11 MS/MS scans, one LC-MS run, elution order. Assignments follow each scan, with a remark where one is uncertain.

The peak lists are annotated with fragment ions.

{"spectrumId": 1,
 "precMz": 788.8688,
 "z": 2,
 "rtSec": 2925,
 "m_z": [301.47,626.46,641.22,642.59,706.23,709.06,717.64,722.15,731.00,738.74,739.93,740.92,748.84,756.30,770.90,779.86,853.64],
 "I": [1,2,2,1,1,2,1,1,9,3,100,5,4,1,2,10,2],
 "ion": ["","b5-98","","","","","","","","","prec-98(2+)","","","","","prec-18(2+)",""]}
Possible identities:
1) (+229.16)-AAGQS(+79.97)FSQGTTGR, probability 80%
Observed mass: 1575.723 Da

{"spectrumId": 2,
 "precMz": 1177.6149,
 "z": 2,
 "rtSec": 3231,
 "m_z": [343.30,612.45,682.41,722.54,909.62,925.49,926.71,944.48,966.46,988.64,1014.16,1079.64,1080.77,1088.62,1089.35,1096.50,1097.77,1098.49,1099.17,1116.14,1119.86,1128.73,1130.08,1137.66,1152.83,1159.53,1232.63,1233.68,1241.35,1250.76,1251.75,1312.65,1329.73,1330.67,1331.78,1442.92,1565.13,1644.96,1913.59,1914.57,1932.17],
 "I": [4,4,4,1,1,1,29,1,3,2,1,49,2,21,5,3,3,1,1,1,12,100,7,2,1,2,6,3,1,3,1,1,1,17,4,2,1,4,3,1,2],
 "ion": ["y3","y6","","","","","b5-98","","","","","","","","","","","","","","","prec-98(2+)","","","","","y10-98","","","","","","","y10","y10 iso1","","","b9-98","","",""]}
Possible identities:
1) (+229.16)-AANK(+229.16)T(+79.97)PPK(+229.16)S(+79.97)PGDPAR, probability 90%
Modified residues: a TMT 6/10/11-plex tag on the N-terminus, a TMT 6/10/11-plex tag on K4, phosphorylation on T5, a TMT 6/10/11-plex tag on K8 and phosphorylation on S9
Formula: C88[13C]12H169N24[15N]3O33P2
Bonds covered: 3 of 14
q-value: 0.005
Observed mass: 2353.215 Da

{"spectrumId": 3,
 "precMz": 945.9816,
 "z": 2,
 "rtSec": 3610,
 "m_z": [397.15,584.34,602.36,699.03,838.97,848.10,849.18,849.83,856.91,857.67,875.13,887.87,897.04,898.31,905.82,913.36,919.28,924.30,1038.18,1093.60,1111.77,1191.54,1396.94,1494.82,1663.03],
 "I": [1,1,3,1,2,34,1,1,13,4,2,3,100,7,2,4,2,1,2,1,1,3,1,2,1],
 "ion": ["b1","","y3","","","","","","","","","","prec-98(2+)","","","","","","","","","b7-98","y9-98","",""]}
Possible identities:
1) (+229.16)-S(+79.97)PAEAK(+229.16)S(+79.97)PEK(+229.16), probability 90%
Modified residues: a TMT 6/10/11-plex tag on the N-terminus, phosphorylation on S1, a TMT 6/10/11-plex tag on K6, phosphorylation on S7 and a TMT 6/10/11-plex tag on K10
Formula: C68[13C]12H136N15[15N]3O29P2
Bonds covered: 2 of 9
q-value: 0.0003
Observed mass: 1889.949 Da

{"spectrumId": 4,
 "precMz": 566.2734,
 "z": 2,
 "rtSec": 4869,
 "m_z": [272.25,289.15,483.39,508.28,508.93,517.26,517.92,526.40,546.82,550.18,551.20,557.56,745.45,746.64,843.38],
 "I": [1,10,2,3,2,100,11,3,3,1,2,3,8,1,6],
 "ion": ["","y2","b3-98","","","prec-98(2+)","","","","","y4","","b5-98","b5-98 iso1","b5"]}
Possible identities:
1) (+229.16)-ALS(+79.97)FDNR, probability 90%
Modified residues: a TMT 6/10/11-plex tag on the N-terminus and phosphorylation on S3
Formula: C43[13C]4H76N12[15N]O17P
Bonds covered: 2 of 6
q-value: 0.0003
Observed mass: 1130.532 Da

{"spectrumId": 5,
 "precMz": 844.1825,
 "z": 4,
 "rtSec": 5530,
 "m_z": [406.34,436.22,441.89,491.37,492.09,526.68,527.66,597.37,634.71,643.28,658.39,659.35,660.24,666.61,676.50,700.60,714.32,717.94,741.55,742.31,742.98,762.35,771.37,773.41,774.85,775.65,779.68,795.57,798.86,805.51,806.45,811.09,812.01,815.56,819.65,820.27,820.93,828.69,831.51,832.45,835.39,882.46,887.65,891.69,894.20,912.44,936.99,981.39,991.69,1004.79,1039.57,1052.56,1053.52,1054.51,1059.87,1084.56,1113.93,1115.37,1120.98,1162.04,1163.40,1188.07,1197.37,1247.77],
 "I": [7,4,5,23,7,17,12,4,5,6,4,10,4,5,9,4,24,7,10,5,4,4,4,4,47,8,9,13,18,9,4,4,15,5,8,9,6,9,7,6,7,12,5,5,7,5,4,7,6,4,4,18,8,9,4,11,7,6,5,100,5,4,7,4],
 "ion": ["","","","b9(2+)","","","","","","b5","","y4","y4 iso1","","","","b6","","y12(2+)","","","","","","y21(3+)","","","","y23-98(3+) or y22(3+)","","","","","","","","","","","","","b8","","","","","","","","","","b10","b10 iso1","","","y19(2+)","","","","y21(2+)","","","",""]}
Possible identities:
1) (+229.16)-AEAAAAPAVAPGPAQPGHVSPTPATTS(+79.97)PGEK(+229.16), probability 60%
2) (+229.16)-AEAAAAPAVAPGPAQPGHVS(+79.97)PTPATTSPGEK(+229.16), probability 10%
3) (+229.16)-AEAAAAPAVAPGPAQPGHVSPT(+79.97)PATTSPGEK(+229.16), probability 5%
4) (+229.16)-AEAAAAPAVAPGPAQPGHVSPTPATT(+79.97)SPGEK(+229.16), probability 5%
The fragments leave the site open.
Observed mass: 3372.701 Da

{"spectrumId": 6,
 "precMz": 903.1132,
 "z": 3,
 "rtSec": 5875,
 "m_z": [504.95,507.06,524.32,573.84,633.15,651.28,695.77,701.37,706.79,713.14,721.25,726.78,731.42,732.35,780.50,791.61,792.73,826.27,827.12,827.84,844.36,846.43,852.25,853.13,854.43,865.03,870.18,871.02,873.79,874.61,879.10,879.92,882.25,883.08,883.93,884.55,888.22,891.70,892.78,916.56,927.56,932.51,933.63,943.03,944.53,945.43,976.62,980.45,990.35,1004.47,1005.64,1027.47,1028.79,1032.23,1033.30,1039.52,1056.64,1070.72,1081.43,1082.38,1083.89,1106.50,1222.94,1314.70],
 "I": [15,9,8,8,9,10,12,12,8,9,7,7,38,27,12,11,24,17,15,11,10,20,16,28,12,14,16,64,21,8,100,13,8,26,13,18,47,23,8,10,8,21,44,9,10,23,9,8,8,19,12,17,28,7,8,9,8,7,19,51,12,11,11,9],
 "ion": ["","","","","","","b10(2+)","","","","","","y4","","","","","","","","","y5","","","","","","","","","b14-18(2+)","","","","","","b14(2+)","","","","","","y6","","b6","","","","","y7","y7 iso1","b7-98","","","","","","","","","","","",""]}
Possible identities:
1) (+42.01)-SELNTK(+229.16)T(+79.97)PPAANQASDPEEK(+229.16), probability 75%
2) (+42.01)-S(+79.97)ELNTK(+229.16)TPPAANQASDPEEK(+229.16), probability 5%
The fragments leave the site open.
Observed mass: 2706.318 Da

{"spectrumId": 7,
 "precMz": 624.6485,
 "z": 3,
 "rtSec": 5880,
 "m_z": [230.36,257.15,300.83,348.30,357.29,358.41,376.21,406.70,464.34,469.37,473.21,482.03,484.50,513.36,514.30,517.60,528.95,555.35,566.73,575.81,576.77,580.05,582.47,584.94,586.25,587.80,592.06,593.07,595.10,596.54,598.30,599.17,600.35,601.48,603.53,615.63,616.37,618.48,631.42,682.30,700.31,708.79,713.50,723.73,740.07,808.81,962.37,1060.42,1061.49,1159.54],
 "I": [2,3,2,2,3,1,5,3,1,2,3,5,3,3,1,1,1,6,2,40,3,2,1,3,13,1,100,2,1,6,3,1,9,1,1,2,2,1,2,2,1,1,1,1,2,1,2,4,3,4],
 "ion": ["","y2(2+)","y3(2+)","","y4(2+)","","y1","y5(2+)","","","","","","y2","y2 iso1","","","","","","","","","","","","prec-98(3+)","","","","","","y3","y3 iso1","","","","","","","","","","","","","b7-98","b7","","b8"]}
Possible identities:
1) (+229.16)-QGS(+79.97)FSEDVISHK(+229.16), probability 70%
2) (+229.16)-QGSFS(+79.97)EDVISHK(+229.16), probability 25%
The fragments leave the site open.
Observed mass: 1870.924 Da

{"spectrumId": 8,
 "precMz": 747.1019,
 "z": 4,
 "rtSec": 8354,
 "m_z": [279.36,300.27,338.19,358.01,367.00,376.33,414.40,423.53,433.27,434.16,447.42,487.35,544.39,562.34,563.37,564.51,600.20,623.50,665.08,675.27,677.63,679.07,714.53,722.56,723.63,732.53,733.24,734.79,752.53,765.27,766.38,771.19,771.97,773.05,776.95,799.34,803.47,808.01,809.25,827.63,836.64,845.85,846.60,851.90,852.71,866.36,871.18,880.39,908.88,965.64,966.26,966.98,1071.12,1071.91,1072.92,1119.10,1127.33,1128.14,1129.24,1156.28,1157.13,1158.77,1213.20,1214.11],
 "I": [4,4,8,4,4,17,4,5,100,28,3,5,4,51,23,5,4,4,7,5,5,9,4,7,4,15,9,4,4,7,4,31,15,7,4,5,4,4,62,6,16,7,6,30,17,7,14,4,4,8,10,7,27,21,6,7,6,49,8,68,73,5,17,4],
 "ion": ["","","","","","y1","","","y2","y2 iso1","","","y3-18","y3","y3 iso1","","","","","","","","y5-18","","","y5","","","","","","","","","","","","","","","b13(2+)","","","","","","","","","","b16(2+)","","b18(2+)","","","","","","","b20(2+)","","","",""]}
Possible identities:
1) (+229.16)-HGSGADSDY(+79.97)ENTQSGDPLLGLEGK(+229.16), probability 60%
2) (+229.16)-HGSGADS(+79.97)DYENTQSGDPLLGLEGK(+229.16), probability 15%
3) (+229.16)-HGSGADSDYENT(+79.97)QSGDPLLGLEGK(+229.16), probability 10%
4) (+229.16)-HGS(+79.97)GADSDYENTQSGDPLLGLEGK(+229.16), probability 5%
The fragments leave the site open.
Observed mass: 2984.378 Da

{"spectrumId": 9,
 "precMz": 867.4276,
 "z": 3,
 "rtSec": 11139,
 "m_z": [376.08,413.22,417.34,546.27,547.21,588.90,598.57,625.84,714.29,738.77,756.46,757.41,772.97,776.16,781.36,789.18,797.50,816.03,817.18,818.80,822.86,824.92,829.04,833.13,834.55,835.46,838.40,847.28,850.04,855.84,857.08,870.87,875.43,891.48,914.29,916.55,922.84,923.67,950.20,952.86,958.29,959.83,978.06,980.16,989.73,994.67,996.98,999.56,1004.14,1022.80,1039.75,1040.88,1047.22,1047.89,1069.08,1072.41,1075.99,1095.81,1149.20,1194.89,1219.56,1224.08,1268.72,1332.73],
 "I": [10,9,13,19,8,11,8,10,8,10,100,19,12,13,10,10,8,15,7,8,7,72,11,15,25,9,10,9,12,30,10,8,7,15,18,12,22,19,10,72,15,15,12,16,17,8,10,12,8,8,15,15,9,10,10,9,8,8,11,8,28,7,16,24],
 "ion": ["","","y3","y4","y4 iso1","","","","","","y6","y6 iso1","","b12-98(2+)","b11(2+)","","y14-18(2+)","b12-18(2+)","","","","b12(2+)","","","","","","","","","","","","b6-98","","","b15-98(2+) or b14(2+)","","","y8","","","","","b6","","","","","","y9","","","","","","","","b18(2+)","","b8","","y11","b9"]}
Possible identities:
1) (+229.16)-TS(+79.97)YQSLTELNDSPVPLELER, probability 40%
2) (+229.16)-TSY(+79.97)QSLTELNDSPVPLELER, probability 25%
3) (+229.16)-TSYQS(+79.97)LTELNDSPVPLELER, probability 20%
4) (+229.16)-T(+79.97)SYQSLTELNDSPVPLELER, probability 10%
The fragments leave the site open.
Observed mass: 2599.261 Da

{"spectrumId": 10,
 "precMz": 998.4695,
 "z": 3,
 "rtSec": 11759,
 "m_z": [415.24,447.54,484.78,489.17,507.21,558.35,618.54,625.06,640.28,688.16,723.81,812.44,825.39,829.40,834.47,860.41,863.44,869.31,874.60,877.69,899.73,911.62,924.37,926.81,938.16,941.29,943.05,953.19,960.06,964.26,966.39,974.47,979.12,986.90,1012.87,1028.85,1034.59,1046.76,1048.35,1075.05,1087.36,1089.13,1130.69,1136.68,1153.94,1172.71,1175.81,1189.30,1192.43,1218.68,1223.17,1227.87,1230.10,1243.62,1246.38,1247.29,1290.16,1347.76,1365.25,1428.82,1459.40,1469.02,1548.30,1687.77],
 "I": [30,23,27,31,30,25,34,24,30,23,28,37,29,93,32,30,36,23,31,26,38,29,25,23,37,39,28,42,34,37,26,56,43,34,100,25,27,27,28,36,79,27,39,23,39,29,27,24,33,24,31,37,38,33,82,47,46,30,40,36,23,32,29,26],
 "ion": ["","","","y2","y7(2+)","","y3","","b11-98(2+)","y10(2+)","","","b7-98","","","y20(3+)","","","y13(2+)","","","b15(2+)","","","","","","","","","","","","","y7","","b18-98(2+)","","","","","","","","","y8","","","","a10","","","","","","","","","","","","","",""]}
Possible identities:
1) (+42.01)-MELS(+79.97)PRSPPEMLESDC(+57.02)PSPLELK(+229.16), probability 60%
2) (+42.01)-MELSPRS(+79.97)PPEMLESDC(+57.02)PSPLELK(+229.16), probability 30%
The fragments leave the site open.
Observed mass: 2992.387 Da

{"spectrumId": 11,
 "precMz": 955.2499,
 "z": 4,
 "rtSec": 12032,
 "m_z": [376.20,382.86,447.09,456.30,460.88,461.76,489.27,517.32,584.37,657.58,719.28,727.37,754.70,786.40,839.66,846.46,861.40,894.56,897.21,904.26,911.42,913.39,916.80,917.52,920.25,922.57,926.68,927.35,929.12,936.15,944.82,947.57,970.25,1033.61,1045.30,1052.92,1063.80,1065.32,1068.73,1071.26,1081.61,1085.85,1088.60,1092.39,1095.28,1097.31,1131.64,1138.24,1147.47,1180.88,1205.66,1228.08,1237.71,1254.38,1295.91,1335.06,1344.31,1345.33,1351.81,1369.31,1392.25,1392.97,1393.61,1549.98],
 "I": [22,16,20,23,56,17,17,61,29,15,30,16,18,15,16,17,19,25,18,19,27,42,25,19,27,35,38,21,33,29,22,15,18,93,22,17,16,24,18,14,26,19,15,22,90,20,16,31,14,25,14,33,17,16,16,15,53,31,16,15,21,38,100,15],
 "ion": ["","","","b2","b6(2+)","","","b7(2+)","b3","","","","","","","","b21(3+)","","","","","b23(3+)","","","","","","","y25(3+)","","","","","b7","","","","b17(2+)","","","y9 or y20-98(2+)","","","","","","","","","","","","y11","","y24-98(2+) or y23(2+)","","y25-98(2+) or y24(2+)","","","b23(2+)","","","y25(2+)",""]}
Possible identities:
1) (+229.16)-LIQHAQIPPEDSEIITNMAHLGVPIVTDS(+79.97)TLR, probability 45%
2) (+229.16)-LIQHAQIPPEDSEIITNMAHLGVPIVT(+79.97)DSTLR, probability 20%
3) (+229.16)-LIQHAQIPPEDSEIITNMAHLGVPIVTDST(+79.97)LR, probability 20%
The fragments leave the site open.
Observed mass: 3816.970 Da

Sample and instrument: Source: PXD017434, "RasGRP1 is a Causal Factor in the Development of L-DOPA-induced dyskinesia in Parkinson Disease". Derived from Mus musculus. Digestion enzyme: trypsin. For these measurements the instrument was Orbitrap Fusion and fragmentation was done by CID. MS2 resolution: low (0.5 m/z tolerance).